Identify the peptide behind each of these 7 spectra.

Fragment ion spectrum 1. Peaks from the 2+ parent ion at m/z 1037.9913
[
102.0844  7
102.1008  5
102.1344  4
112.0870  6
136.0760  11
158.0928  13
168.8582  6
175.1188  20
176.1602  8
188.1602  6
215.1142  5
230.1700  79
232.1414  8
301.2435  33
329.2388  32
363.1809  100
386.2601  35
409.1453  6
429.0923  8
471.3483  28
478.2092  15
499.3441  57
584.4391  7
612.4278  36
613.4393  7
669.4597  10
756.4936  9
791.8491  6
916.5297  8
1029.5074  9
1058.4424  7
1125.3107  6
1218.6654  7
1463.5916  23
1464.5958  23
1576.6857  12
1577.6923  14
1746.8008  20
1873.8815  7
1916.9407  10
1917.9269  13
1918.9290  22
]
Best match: (+229.16)-VGLIGSC(+57.02)TNSSYEDMGR, confident
Ions assigned:
[
102.0844  7 <n/a>
102.1008  5 <n/a>
102.1344  4 <n/a>
112.0870  6 <imm(R-NH3)>
136.0760  11 <imm(Y)>
158.0928  13 <y1-NH3>
168.8582  6 <n/a>
175.1188  20 <y1>
176.1602  8 <n/a>
188.1602  6 <n/a>
215.1142  5 <y2-NH3>
230.1700  79 <whole tag>
232.1414  8 <y2>
301.2435  33 <a1>
329.2388  32 <b1>
363.1809  100 <y3>
386.2601  35 <b2>
409.1453  6 <n/a>
429.0923  8 <n/a>
471.3483  28 <a3>
478.2092  15 <y4>
499.3441  57 <b3>
584.4391  7 <n/a>
612.4278  36 <b4>
613.4393  7 <n/a>
669.4597  10 <n/a>
756.4936  9 <n/a>
791.8491  6 <n/a>
916.5297  8 <n/a>
1029.5074  9 <n/a>
1058.4424  7 <n/a>
1125.3107  6 <n/a>
1218.6654  7 <n/a>
1463.5916  23 <n/a>
1464.5958  23 <n/a>
1576.6857  12 <n/a>
1577.6923  14 <n/a>
1746.8008  20 <n/a>
1873.8815  7 <n/a>
1916.9407  10 <n/a>
1917.9269  13 <n/a>
1918.9290  22 <n/a>
]

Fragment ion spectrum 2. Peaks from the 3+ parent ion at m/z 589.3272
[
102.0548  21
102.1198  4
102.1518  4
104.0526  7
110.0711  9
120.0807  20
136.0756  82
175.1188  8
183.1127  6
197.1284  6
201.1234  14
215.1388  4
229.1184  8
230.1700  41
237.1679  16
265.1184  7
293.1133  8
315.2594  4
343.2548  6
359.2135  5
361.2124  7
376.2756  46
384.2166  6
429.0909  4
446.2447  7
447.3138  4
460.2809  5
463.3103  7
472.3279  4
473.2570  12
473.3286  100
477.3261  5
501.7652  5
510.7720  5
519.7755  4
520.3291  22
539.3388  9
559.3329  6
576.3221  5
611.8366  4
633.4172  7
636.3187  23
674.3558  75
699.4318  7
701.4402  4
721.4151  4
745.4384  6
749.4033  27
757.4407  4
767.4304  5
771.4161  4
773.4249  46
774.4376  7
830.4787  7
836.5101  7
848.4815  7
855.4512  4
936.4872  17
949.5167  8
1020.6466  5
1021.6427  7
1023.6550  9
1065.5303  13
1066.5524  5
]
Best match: (+229.16)-ESLDVYELDPK(+229.16), confident
Ions assigned:
[
102.0548  21 <imm(E)>
102.1198  4 <n/a>
102.1518  4 <n/a>
104.0526  7 <n/a>
110.0711  9 <n/a>
120.0807  20 <n/a>
136.0756  82 <imm(Y)>
175.1188  8 <n/a>
183.1127  6 <internal SL-H2O>
197.1284  6 <n/a>
201.1234  14 <internal SL>
215.1388  4 <n/a>
229.1184  8 <internal LD>
230.1700  41 <whole tag>
237.1679  16 <y2++>
265.1184  7 <internal YE-CO>
293.1133  8 <internal YE>
315.2594  4 <n/a>
343.2548  6 <n/a>
359.2135  5 <b1>
361.2124  7 <n/a>
376.2756  46 <y1>
384.2166  6 <n/a>
429.0909  4 <n/a>
446.2447  7 <b2>
447.3138  4 <n/a>
460.2809  5 <n/a>
463.3103  7 <n/a>
472.3279  4 <n/a>
473.2570  12 <n/a>
473.3286  100 <y2>
477.3261  5 <n/a>
501.7652  5 <n/a>
510.7720  5 <n/a>
519.7755  4 <n/a>
520.3291  22 <n/a>
539.3388  9 <n/a>
559.3329  6 <b3>
576.3221  5 <n/a>
611.8366  4 <n/a>
633.4172  7 <n/a>
636.3187  23 <n/a>
674.3558  75 <b4>
699.4318  7 <n/a>
701.4402  4 <y4>
721.4151  4 <n/a>
745.4384  6 <n/a>
749.4033  27 <n/a>
757.4407  4 <n/a>
767.4304  5 <n/a>
771.4161  4 <n/a>
773.4249  46 <b5>
774.4376  7 <n/a>
830.4787  7 <y5>
836.5101  7 <n/a>
848.4815  7 <n/a>
855.4512  4 <n/a>
936.4872  17 <b6>
949.5167  8 <n/a>
1020.6466  5 <n/a>
1021.6427  7 <n/a>
1023.6550  9 <n/a>
1065.5303  13 <b7>
1066.5524  5 <n/a>
]

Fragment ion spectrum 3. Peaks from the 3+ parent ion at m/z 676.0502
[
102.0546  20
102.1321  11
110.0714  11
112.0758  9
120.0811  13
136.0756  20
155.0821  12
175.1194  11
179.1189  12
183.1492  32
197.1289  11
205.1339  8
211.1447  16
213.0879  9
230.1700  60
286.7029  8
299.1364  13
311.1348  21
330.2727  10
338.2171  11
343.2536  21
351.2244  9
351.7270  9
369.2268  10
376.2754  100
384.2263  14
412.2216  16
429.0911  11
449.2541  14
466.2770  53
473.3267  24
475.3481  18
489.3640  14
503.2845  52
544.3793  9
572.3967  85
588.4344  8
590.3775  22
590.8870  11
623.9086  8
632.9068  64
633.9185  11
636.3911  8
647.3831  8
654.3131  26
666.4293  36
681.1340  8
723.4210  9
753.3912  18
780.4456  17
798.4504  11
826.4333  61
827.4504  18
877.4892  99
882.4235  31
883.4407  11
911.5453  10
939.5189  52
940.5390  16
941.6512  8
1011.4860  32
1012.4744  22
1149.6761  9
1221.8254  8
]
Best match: (+229.16)-LC(+57.02)PPELPIPGSGLPPPR, confident
Ions assigned:
[
102.0546  20 <imm(E)>
102.1321  11 <n/a>
110.0714  11 <n/a>
112.0758  9 <n/a>
120.0811  13 <n/a>
136.0756  20 <n/a>
155.0821  12 <n/a>
175.1194  11 <y1>
179.1189  12 <n/a>
183.1492  32 <n/a>
197.1289  11 <n/a>
205.1339  8 <n/a>
211.1447  16 <n/a>
213.0879  9 <n/a>
230.1700  60 <whole tag>
286.7029  8 <n/a>
299.1364  13 <internal PGSG>
311.1348  21 <n/a>
330.2727  10 <n/a>
338.2171  11 <n/a>
343.2536  21 <b1>
351.2244  9 <n/a>
351.7270  9 <n/a>
369.2268  10 <y3>
376.2754  100 <n/a>
384.2263  14 <n/a>
412.2216  16 <internal PGSGL>
429.0911  11 <n/a>
449.2541  14 <y4-NH3>
466.2770  53 <y4>
473.3267  24 <n/a>
475.3481  18 <n/a>
489.3640  14 <n/a>
503.2845  52 <b2>
544.3793  9 <n/a>
572.3967  85 <n/a>
588.4344  8 <n/a>
590.3775  22 <n/a>
590.8870  11 <n/a>
623.9086  8 <n/a>
632.9068  64 <n/a>
633.9185  11 <n/a>
636.3911  8 <y6>
647.3831  8 <n/a>
654.3131  26 <n/a>
666.4293  36 <n/a>
681.1340  8 <n/a>
723.4210  9 <y7>
753.3912  18 <n/a>
780.4456  17 <y8>
798.4504  11 <n/a>
826.4333  61 <b5>
827.4504  18 <n/a>
877.4892  99 <y9>
882.4235  31 <n/a>
883.4407  11 <n/a>
911.5453  10 <n/a>
939.5189  52 <b6>
940.5390  16 <n/a>
941.6512  8 <n/a>
1011.4860  32 <n/a>
1012.4744  22 <n/a>
1149.6761  9 <b8>
1221.8254  8 <n/a>
]

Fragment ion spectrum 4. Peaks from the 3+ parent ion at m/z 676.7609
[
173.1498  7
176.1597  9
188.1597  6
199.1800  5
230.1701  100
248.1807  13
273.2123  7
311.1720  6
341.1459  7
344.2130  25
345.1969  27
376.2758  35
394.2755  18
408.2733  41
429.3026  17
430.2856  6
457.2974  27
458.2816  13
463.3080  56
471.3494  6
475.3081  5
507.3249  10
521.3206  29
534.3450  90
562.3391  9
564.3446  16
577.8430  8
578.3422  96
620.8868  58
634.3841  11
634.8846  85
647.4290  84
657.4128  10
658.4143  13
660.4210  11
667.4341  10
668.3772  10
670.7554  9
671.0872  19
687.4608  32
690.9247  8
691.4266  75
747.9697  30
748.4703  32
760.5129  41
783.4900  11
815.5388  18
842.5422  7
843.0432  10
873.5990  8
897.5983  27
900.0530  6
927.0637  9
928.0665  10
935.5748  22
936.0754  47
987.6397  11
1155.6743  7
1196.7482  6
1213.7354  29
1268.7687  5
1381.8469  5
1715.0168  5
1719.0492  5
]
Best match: (+229.16)-DLK(+229.16)PENLLLASK(+229.16), confident
Ions assigned:
[
173.1498  7 <n/a>
176.1597  9 <n/a>
188.1597  6 <n/a>
199.1800  5 <n/a>
230.1701  100 <whole tag>
248.1807  13 <n/a>
273.2123  7 <n/a>
311.1720  6 <n/a>
341.1459  7 <internal PEN>
344.2130  25 <n/a>
345.1969  27 <b1>
376.2758  35 <y1>
394.2755  18 <n/a>
408.2733  41 <b3++>
429.3026  17 <n/a>
430.2856  6 <a2>
457.2974  27 <n/a>
458.2816  13 <b2>
463.3080  56 <y2>
471.3494  6 <internal LK(+229.16)>
475.3081  5 <n/a>
507.3249  10 <n/a>
521.3206  29 <b5++>
534.3450  90 <y3>
562.3391  9 <n/a>
564.3446  16 <n/a>
577.8430  8 <n/a>
578.3422  96 <b6++>
620.8868  58 <n/a>
634.3841  11 <n/a>
634.8846  85 <b7++>
647.4290  84 <y4>
657.4128  10 <n/a>
658.4143  13 <n/a>
660.4210  11 <n/a>
667.4341  10 <n/a>
668.3772  10 <n/a>
670.7554  9 <parent-H2O+++>
671.0872  19 <parent-NH3+++>
687.4608  32 <n/a>
690.9247  8 <n/a>
691.4266  75 <b8++>
747.9697  30 <b9++>
748.4703  32 <b9++ isotope>
760.5129  41 <y5>
783.4900  11 <b10++>
815.5388  18 <b3>
842.5422  7 <y11++>
843.0432  10 <y11++ isotope>
873.5990  8 <y6>
897.5983  27 <n/a>
900.0530  6 <n/a>
927.0637  9 <n/a>
928.0665  10 <n/a>
935.5748  22 <n/a>
936.0754  47 <n/a>
987.6397  11 <y7>
1155.6743  7 <b6>
1196.7482  6 <n/a>
1213.7354  29 <y9>
1268.7687  5 <b7>
1381.8469  5 <b8>
1715.0168  5 <n/a>
1719.0492  5 <n/a>
]

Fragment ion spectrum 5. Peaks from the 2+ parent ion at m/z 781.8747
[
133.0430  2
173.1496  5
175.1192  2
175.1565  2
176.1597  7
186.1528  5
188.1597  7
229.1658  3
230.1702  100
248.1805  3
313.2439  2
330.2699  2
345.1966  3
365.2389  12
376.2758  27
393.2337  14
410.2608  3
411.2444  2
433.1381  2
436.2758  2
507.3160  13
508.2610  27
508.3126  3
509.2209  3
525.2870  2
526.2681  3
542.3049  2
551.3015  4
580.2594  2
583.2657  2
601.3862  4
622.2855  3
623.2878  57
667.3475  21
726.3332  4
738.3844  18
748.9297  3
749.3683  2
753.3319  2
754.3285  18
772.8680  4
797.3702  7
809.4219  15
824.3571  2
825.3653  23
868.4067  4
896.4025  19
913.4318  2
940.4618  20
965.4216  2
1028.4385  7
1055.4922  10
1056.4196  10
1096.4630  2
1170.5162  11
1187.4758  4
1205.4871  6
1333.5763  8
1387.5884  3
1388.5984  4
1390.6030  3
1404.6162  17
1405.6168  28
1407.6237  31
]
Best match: (+229.16)-YDDMAAC(+57.02)MK(+229.16), confident
Ions assigned:
[
133.0430  2 <imm(C(cam))>
173.1496  5 <n/a>
175.1192  2 <n/a>
175.1565  2 <n/a>
176.1597  7 <n/a>
186.1528  5 <n/a>
188.1597  7 <n/a>
229.1658  3 <n/a>
230.1702  100 <whole tag>
248.1805  3 <n/a>
313.2439  2 <n/a>
330.2699  2 <n/a>
345.1966  3 <n/a>
365.2389  12 <a1>
376.2758  27 <y1>
393.2337  14 <b1>
410.2608  3 <n/a>
411.2444  2 <n/a>
433.1381  2 <internal DDMA>
436.2758  2 <n/a>
507.3160  13 <y2>
508.2610  27 <b2>
508.3126  3 <n/a>
509.2209  3 <n/a>
525.2870  2 <n/a>
526.2681  3 <n/a>
542.3049  2 <n/a>
551.3015  4 <n/a>
580.2594  2 <n/a>
583.2657  2 <n/a>
601.3862  4 <n/a>
622.2855  3 <n/a>
623.2878  57 <b3>
667.3475  21 <y3>
726.3332  4 <a4>
738.3844  18 <y4>
748.9297  3 <n/a>
749.3683  2 <n/a>
753.3319  2 <n/a>
754.3285  18 <b4>
772.8680  4 <parent-H2O++>
797.3702  7 <a5>
809.4219  15 <y5>
824.3571  2 <n/a>
825.3653  23 <b5>
868.4067  4 <a6>
896.4025  19 <b6>
913.4318  2 <n/a>
940.4618  20 <y6>
965.4216  2 <n/a>
1028.4385  7 <n/a>
1055.4922  10 <y7>
1056.4196  10 <n/a>
1096.4630  2 <n/a>
1170.5162  11 <y8>
1187.4758  4 <b8>
1205.4871  6 <n/a>
1333.5763  8 <n/a>
1387.5884  3 <n/a>
1388.5984  4 <n/a>
1390.6030  3 <n/a>
1404.6162  17 <n/a>
1405.6168  28 <n/a>
1407.6237  31 <n/a>
]

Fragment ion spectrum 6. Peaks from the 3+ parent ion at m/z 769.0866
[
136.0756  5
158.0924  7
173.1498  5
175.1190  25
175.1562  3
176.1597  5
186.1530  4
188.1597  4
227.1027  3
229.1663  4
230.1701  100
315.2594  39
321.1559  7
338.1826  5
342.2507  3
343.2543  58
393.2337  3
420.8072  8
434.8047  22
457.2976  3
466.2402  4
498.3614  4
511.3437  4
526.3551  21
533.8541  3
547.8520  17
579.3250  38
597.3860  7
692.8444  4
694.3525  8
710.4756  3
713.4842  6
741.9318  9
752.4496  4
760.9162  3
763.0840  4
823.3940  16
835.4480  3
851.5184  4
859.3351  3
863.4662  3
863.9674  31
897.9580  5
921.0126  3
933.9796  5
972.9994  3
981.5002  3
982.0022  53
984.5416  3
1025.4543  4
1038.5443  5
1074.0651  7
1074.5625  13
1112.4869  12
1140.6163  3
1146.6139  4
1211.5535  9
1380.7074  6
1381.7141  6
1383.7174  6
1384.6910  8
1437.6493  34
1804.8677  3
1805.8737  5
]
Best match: (+229.16)-LPAK(+229.16)PEVSSDEDIQYR, confident
Ions assigned:
[
136.0756  5 <imm(Y)>
158.0924  7 <y1-NH3>
173.1498  5 <n/a>
175.1190  25 <y1>
175.1562  3 <n/a>
176.1597  5 <n/a>
186.1530  4 <n/a>
188.1597  4 <n/a>
227.1027  3 <internal PE>
229.1663  4 <n/a>
230.1701  100 <whole tag>
315.2594  39 <a1>
321.1559  7 <y2-NH3>
338.1826  5 <y2>
342.2507  3 <n/a>
343.2543  58 <b1>
393.2337  3 <n/a>
420.8072  8 <n/a>
434.8047  22 <b4++>
457.2976  3 <n/a>
466.2402  4 <y3>
498.3614  4 <n/a>
511.3437  4 <b3>
526.3551  21 <internal PAK(+229.16)>
533.8541  3 <n/a>
547.8520  17 <b6++>
579.3250  38 <y4>
597.3860  7 <b7++>
692.8444  4 <n/a>
694.3525  8 <y5>
710.4756  3 <n/a>
713.4842  6 <n/a>
741.9318  9 <b10++>
752.4496  4 <internal PAK(+229.16)PE>
760.9162  3 <n/a>
763.0840  4 <parent-H2O+++>
823.3940  16 <y6>
835.4480  3 <n/a>
851.5184  4 <internal PAK(+229.16)PEV>
859.3351  3 <n/a>
863.4662  3 <n/a>
863.9674  31 <b12++>
897.9580  5 <y13++>
921.0126  3 <n/a>
933.9796  5 <n/a>
972.9994  3 <y15-H2O++>
981.5002  3 <n/a>
982.0022  53 <y15++>
984.5416  3 <b14++>
1025.4543  4 <y8>
1038.5443  5 <n/a>
1074.0651  7 <n/a>
1074.5625  13 <n/a>
1112.4869  12 <y9>
1140.6163  3 <n/a>
1146.6139  4 <n/a>
1211.5535  9 <y10>
1380.7074  6 <n/a>
1381.7141  6 <n/a>
1383.7174  6 <n/a>
1384.6910  8 <n/a>
1437.6493  34 <y12>
1804.8677  3 <n/a>
1805.8737  5 <n/a>
]

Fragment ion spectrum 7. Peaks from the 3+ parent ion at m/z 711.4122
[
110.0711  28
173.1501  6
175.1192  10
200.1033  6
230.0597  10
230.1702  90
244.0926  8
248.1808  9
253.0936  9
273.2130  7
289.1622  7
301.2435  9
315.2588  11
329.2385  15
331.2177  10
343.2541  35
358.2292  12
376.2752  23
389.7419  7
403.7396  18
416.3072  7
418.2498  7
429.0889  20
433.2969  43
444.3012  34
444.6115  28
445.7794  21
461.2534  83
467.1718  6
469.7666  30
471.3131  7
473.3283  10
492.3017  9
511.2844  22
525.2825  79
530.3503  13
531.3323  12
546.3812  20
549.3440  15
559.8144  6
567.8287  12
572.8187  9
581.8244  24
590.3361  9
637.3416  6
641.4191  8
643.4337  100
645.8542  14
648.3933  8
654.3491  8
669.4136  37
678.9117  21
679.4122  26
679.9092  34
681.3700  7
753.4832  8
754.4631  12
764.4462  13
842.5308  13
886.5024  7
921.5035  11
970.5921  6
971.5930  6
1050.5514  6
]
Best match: (+229.16)-LTPQHDQIQAQPLGK(+229.16), confident
Ions assigned:
[
110.0711  28 <imm(H)>
173.1501  6 <n/a>
175.1192  10 <n/a>
200.1033  6 <internal QA>
230.0597  10 <n/a>
230.1702  90 <whole tag>
244.0926  8 <internal DQ>
248.1808  9 <n/a>
253.0936  9 <internal HD>
273.2130  7 <n/a>
289.1622  7 <n/a>
301.2435  9 <n/a>
315.2588  11 <a1>
329.2385  15 <n/a>
331.2177  10 <n/a>
343.2541  35 <b1>
358.2292  12 <n/a>
376.2752  23 <y1>
389.7419  7 <n/a>
403.7396  18 <b5++>
416.3072  7 <a2>
418.2498  7 <n/a>
429.0889  20 <n/a>
433.2969  43 <y2>
444.3012  34 <b2>
444.6115  28 <n/a>
445.7794  21 <n/a>
461.2534  83 <b6++>
467.1718  6 <n/a>
469.7666  30 <n/a>
471.3131  7 <n/a>
473.3283  10 <n/a>
492.3017  9 <n/a>
511.2844  22 <n/a>
525.2825  79 <b7++>
530.3503  13 <n/a>
531.3323  12 <n/a>
546.3812  20 <y3>
549.3440  15 <n/a>
559.8144  6 <n/a>
567.8287  12 <n/a>
572.8187  9 <b8-H2O++>
581.8244  24 <b8++>
590.3361  9 <n/a>
637.3416  6 <b9-NH3++>
641.4191  8 <a4>
643.4337  100 <y4>
645.8542  14 <b9++>
648.3933  8 <n/a>
654.3491  8 <n/a>
669.4136  37 <b4>
678.9117  21 <n/a>
679.4122  26 <n/a>
679.9092  34 <n/a>
681.3700  7 <b10++>
753.4832  8 <n/a>
754.4631  12 <y5-NH3>
764.4462  13 <n/a>
842.5308  13 <y6>
886.5024  7 <n/a>
921.5035  11 <b6>
970.5921  6 <y7>
971.5930  6 <y7 isotope>
1050.5514  6 <n/a>
]

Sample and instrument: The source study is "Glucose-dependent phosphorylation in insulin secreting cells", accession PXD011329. Species sampled: Rattus norvegicus. The peptides result from digestion with trypsin. Instrument | LTQ Orbitrap Elite.